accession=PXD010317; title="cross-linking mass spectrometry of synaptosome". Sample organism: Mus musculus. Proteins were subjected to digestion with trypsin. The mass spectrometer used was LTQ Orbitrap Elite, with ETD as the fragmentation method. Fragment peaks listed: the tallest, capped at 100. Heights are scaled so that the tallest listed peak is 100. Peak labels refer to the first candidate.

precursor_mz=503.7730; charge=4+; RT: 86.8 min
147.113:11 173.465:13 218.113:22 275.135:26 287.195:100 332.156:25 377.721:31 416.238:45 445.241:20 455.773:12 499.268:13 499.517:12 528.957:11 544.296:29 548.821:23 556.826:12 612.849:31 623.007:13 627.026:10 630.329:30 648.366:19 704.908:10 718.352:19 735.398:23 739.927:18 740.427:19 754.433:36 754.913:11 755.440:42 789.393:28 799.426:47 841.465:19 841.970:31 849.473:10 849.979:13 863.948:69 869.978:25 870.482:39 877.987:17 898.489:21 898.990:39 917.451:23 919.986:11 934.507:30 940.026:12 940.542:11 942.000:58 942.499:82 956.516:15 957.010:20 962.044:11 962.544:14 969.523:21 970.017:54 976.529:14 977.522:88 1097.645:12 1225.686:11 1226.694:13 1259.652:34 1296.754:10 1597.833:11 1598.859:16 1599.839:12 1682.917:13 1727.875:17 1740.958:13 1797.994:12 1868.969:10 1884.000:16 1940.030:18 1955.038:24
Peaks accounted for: y1 147.113; c2 218.113; c3 275.135; z2 287.195; c4 332.156; z6 2+ 377.721; z3 416.238; c5 445.241; z7 2+ 455.773; z4 544.296; z9 2+ 548.821; z10 2+ 612.849; z17 3+ 623.007; c12 2+ 630.329; z11 2+ 648.366; z12 2+ 704.908; c7 718.352; c14 2+ 735.398; z6 754.433; z6+H 755.440; c8 789.393; c15 2+ 799.426; z14 2+ 841.465; z14 2+ isotope 841.970; c16 2+ 863.948; z15 2+ 869.978; z15 2+ isotope 870.482; z16 2+ 898.489; z16 2+ isotope 898.990; c9 917.451; c17 2+ 942.000; c17 2+ isotope 942.499; z9+H 1097.645; c12 1259.652; c15 1597.833
Interpretation: EAGGLC[+57.0215]IAQSVRIPQERK
Est. probability: 99%
Alternatives: n/a
Elemental formula: C84H146N28O27S; Cleavages seen: 15 of 17; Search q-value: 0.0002; Source protein: Metabotropic glutamate receptor 7 (Grm7, Q68ED2); Position in protein: 244-261; Measured neutral mass: 2011.063 Da